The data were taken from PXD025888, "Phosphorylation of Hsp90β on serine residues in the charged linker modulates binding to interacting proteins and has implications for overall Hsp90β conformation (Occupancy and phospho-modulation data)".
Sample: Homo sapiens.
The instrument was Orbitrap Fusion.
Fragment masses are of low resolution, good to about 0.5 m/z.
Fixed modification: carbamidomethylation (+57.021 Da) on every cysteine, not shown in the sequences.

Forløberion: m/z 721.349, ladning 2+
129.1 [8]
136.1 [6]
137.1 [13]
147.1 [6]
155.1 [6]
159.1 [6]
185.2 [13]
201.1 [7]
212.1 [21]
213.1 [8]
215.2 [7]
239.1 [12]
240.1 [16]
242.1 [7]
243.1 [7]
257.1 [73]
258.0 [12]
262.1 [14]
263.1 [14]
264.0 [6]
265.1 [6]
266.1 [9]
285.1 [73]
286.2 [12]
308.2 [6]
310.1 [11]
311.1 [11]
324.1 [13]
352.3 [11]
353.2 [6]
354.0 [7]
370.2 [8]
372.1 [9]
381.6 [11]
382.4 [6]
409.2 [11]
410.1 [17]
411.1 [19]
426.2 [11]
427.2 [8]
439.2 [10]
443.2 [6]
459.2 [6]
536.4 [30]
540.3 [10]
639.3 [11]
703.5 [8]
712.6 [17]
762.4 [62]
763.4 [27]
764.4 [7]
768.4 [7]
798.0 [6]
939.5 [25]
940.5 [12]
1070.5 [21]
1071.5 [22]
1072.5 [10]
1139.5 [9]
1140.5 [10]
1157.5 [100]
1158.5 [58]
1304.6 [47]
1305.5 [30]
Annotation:
* 1157.5 = y10
* 257.1 = a2
* 285.1 = b2
* 1158.5 = y10 M+1
* 1304.6 = y11
* 1305.5 = y11 M+1
* 939.5 = y8
* 1070.5 = y9
* 712.6 = precursor-H2O++
* 410.1 = y3-NH3
* 185.2 = y1
* 940.5 = y8 M+1
* 409.2 = y3-H2O
* 639.3 = y5
* 1140.5 = y10-NH3
* 540.3 = y4
* 1139.5 = y10-H2O
* 372.1 = b3
* 427.2 = y3
* 768.4 = y6
* 354.0 = b3-H2O
Assignment: HFSMGNEVLQNR[Label:13C(6)15N(4)] (firm, 99%)
Theoretical neutral mass: 1440.6808 Da
Share of listed intensity explained: 53%
Bond coverage: 9 of 11
Protein match: Vacuolar protein sorting-associated protein 16 homolog (VPS16, Q9H269)
Location: 118-129
Neutral mass: 1440.683 Da